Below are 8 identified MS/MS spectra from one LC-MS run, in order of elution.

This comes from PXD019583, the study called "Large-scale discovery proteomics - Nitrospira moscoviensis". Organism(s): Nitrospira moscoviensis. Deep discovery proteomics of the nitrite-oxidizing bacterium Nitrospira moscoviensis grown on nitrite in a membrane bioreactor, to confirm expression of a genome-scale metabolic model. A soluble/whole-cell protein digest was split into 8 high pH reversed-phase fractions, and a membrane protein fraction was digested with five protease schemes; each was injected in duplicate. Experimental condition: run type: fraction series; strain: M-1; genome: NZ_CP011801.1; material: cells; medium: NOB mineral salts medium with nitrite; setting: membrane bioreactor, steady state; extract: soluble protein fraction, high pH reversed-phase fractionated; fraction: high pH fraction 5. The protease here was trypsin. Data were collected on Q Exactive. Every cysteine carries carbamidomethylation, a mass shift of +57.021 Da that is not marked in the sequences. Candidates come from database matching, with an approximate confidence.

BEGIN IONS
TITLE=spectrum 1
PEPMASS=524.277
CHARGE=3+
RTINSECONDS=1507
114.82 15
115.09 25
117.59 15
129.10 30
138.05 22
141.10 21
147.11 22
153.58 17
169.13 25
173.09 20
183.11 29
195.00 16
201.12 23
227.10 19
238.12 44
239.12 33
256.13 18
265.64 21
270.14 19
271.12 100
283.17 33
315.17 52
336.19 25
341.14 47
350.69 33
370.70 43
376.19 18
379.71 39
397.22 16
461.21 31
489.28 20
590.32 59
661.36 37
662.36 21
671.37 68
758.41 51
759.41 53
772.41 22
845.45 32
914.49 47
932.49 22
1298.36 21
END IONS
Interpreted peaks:
147.11 → y1 +K
671.37 → y6
336.19 → y6(2+)
772.41 → y7 +T
914.49 → y9 +AA
461.21 → b4
129.10 → y1-H2O
201.12 → y2-NH3
283.17 → b3-CH4SO
397.22 → b4-CH4SO
271.12 → b5-NH3(2+)
270.14 → int(ATP)
341.14 → int(PEN)
Proposed peptides:
1) AM[Oxidation]KNPVAATPENIAK (confidence 90%)
Chemical formula: C67H115N19O22S
Calculated monoisotopic mass: 1569.8185 Da
Intensity explained: 37%
Protein match: Putative Monoheme cytochrome c (NITMOv2_3685, A0A0K2GHH6)
Further peaks fit a co-eluting peptide: LSSPATLNSR, charge 2, m/z 523.28; its peaks: y3 376.19, y5 590.32, y6 661.36, y7 758.41, y8 845.45

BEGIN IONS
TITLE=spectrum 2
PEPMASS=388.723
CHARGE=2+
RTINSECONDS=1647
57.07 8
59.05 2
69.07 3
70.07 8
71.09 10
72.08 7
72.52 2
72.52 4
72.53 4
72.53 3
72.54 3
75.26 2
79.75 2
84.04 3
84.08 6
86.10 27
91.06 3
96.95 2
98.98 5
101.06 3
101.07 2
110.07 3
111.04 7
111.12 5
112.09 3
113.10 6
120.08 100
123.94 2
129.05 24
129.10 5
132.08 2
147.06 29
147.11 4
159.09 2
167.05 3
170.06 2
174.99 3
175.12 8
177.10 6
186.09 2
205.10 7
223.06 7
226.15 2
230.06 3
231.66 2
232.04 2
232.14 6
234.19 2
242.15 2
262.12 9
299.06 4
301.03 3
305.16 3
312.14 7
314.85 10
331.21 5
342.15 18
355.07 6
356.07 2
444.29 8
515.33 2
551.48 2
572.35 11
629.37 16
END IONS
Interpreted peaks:
175.12 → y1 +R
232.14 → y2 +G
331.21 → y3 +V
444.29 → y4 +I
515.33 → y5 +A
572.35 → y6 +G
629.37 → y7 +G
205.10 → b2 +FG
262.12 → b3 +G
177.10 → a2
186.09 → int(GGA)
242.15 → int(GAI)
72.08 → immonium V
86.10 → immonium L/I
112.09 → immonium R-NH3
120.08 → immonium F
Proposed peptides:
1) FGGAIVGR (confidence 99%)
Chemical formula: C35H57N11O9
Calculated monoisotopic mass: 775.4341 Da
Intensity explained: 47%
Protein match: Coenzyme Q-binding protein COQ10 START domain-containing protein (NITMOv2_4138, A0A0K2GHU2)

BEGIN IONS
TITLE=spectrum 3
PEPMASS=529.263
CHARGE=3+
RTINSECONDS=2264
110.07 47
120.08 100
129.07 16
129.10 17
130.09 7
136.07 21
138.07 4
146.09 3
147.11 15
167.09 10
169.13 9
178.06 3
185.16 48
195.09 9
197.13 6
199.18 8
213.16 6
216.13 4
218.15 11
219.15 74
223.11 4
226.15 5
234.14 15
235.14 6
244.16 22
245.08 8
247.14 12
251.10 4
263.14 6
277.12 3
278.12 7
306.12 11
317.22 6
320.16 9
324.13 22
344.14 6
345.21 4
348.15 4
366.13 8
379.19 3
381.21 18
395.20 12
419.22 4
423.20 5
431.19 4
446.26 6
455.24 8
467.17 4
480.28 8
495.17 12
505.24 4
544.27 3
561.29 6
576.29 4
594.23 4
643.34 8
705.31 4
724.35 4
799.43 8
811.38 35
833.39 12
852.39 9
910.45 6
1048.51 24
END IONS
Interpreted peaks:
423.20 → y3 +M[Oxidation]TR
544.27 → y9(2+)
216.13 → b2 +KS
110.07 → immonium H
Proposed peptides:
1) KSWPDLLHDAM[Oxidation]TR (confidence 85%)
Chemical formula: C69H108N20O21S
Calculated monoisotopic mass: 1584.7719 Da
Intensity explained: 7%
Protein match: branched-chain-amino-acid transaminase (ilvE, A0A0K2GI80)
Further peaks fit a co-eluting peptide: GAQGVYVFSK, charge 2, m/z 528.28; its peaks: b2 129.07, y1 147.11, y2 234.14, y3 381.21, y4 480.28, y5 643.34, y7 799.43

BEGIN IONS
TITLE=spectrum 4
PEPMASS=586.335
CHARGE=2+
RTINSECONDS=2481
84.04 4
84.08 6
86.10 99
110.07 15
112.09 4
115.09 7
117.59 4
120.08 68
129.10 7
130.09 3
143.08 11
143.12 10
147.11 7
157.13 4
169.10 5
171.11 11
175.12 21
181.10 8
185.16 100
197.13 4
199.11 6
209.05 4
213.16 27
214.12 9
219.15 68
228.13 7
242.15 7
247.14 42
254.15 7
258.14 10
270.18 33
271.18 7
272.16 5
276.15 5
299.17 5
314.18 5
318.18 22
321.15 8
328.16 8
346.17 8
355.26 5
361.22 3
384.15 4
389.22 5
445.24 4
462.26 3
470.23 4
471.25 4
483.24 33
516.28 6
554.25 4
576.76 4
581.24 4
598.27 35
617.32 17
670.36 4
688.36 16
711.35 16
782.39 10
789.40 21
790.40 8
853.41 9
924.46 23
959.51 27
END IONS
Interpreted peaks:
147.11 → y1 +K
276.15 → y2 +E
617.32 → y6
688.36 → y7 +A
789.40 → y8 +T
959.51 → y10 +GL
213.16 → b2 +VI
270.18 → b3 +G
129.10 → y1-H2O
130.09 → y1-NH3
258.14 → y2-H2O
471.25 → y10-H2O(2+)
185.16 → a2
254.15 → int(GLT-H2O)
272.16 → int(GLT)
84.04 → immonium E-H2O
84.08 → immonium K-NH3
86.10 → immonium L/I
Proposed peptides:
1) VIGLTAGGNIEK (confidence 99%)
Chemical formula: C51H90N14O17
Calculated monoisotopic mass: 1170.6608 Da
Intensity explained: 41%
Protein match: 1-deoxy-D-xylulose 5-phosphate reductoisomerase (dxr, A0A0K2GA35)

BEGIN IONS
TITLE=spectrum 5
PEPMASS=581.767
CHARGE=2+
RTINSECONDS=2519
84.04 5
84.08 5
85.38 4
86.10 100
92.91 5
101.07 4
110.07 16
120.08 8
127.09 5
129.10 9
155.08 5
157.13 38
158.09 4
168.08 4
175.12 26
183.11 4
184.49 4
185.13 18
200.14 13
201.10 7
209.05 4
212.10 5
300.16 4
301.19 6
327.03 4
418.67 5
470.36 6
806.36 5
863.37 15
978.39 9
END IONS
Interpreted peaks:
175.12 → y1 +R
806.36 → y6
863.37 → y7 +G
978.39 → y8 +D
185.13 → b2 +IA
300.16 → b3 +D
158.09 → y1-NH3
157.13 → a2
127.09 → int(GP-CO)
155.08 → int(GP)
86.10 → immonium L/I
Proposed peptides:
1) IADGPNSM[Oxidation]WR (confidence 90%)
Chemical formula: C49H75N15O16S
Calculated monoisotopic mass: 1161.5237 Da
Intensity explained: 66%
Protein match: Threonine synthase (thrC, A0A0K2GD70)

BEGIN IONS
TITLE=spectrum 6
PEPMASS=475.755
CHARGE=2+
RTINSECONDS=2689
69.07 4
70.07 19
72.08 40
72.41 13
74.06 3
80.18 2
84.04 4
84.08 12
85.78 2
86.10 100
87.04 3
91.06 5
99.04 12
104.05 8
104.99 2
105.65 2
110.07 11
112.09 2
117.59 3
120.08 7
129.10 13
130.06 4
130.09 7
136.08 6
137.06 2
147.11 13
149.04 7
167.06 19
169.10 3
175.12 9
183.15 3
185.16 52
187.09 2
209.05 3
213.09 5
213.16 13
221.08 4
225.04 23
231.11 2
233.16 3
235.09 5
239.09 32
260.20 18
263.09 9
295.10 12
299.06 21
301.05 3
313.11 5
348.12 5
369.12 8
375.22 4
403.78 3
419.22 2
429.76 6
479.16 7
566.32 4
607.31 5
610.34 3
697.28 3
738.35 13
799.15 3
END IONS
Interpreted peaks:
147.11 → y1 +K
260.20 → y2 +I
375.22 → y3 +D
607.31 → y5 +MT
738.35 → y6 +M
419.22 → y7(2+) +V
213.16 → b2 +LV
129.10 → y1-H2O
130.09 → y1-NH3
185.16 → a2
235.09 → int(MM-CO)
263.09 → int(MM)
348.12 → int(MTD)
479.16 → int(MMTD)
72.08 → immonium V
74.06 → immonium T
84.08 → immonium K-NH3
86.10 → immonium L/I
104.05 → immonium M
Proposed peptides:
1) LVMMTDIK (confidence 99%)
Chemical formula: C41H75N9O12S2
Calculated monoisotopic mass: 949.4977 Da
Intensity explained: 53%
Protein match: Acetylglutamate kinase (argB, A0A0K2G6U8)

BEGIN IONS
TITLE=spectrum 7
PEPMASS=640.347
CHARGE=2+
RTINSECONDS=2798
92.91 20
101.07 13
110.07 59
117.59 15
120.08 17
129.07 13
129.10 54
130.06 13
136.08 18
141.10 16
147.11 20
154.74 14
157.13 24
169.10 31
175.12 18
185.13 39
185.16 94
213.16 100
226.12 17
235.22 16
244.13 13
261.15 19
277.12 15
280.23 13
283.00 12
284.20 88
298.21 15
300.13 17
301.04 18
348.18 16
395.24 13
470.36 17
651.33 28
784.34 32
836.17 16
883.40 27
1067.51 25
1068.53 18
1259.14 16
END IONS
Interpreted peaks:
147.11 → y1 +K
261.15 → y2 +N
348.18 → y3 +S
784.34 → y7
213.16 → b2 +VL
284.20 → b3 +A
129.10 → y1-H2O
244.13 → y2-NH3
185.16 → a2
298.21 → int(LAL)
136.08 → immonium Y
Proposed peptides:
1) VLALVSEGYSNK (confidence 99%)
Chemical formula: C57H94N14O19
Calculated monoisotopic mass: 1278.6820 Da
Intensity explained: 46%
Protein match: Transcriptional regulatory protein DevR (DosR) (devR, A0A0K2GH63)

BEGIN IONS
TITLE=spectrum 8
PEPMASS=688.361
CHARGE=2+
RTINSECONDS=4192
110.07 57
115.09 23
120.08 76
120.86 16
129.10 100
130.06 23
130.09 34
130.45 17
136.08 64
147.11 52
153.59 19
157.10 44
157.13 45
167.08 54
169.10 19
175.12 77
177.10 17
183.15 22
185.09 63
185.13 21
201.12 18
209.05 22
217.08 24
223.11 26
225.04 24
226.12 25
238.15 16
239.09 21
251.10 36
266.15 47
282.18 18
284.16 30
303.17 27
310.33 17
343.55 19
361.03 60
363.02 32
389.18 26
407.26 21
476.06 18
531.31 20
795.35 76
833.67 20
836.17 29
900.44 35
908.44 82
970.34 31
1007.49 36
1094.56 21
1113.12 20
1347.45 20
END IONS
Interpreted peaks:
175.12 → y1 +R
303.17 → y2 +Q
795.35 → y6
908.44 → y7 +L
1094.56 → y9 +SV
185.13 → b2 +AL
282.18 → b3 +P
389.18 → y6-H2O(2+)
157.13 → a2
266.15 → int(PSV-H2O)
284.16 → int(PSV)
120.08 → immonium F
Proposed peptides:
1) ALPSVLSFEEQR (confidence 99%)
Chemical formula: C61H98N16O20
Calculated monoisotopic mass: 1374.7143 Da
Intensity explained: 31%
Protein match: PepSY domain-containing protein (NITMOv2_1615, A0A0K2GAZ8)